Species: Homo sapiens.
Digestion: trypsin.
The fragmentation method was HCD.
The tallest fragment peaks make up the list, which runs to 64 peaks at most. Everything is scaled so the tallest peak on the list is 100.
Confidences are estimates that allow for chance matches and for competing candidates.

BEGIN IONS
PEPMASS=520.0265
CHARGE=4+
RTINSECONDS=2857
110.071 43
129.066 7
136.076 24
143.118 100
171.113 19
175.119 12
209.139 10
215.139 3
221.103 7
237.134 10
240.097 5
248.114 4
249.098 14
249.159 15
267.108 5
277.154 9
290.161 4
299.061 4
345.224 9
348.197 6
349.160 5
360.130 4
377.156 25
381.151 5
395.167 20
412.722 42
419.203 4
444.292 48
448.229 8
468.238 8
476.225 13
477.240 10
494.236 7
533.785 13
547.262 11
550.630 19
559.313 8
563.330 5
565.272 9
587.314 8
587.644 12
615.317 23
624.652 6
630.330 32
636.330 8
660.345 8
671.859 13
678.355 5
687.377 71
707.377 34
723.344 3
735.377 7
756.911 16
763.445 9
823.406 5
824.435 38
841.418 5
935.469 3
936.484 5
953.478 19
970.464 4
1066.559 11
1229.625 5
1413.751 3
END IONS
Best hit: GLEQHVALYLEHGADVGLR
How sure: 99%
Lower-ranked matches: n/a
Molecular formula: C92H145N27O28
Explained intensity: 80%
Bonds covered: 13 of 18
Source protein: Ankyrin repeat and SOCS box protein 16 (ASB16, Q96NS5)
Protein positions: 221-239
Neutral mass: 2076.077 Da
Fragment annotation:
175.119 y1
345.224 y3
444.292 y4
687.377 y7
824.435 y8
412.722 y8++
953.478 y9
477.240 y9++
1066.559 y10
533.785 y10++
1229.625 y11
615.317 y11++
671.859 y12++
1413.751 y13
707.377 y13++
756.911 y14++
550.630 y15+++
636.330 y17+++
171.113 b2
565.272 b5
735.377 b7
935.469 y9-H2O
468.238 y9-H2O++
547.262 b5-H2O
143.118 a2
129.066 internal GA
209.139 internal HV-CO
237.134 internal HV
249.098 internal EH-H2O
249.159 internal LY-CO
267.108 internal EH
277.154 internal LY
377.156 internal EQH-H2O
381.151 internal HGAD
395.167 internal EQH
494.236 internal EQHV
110.071 immonium H
136.076 immonium Y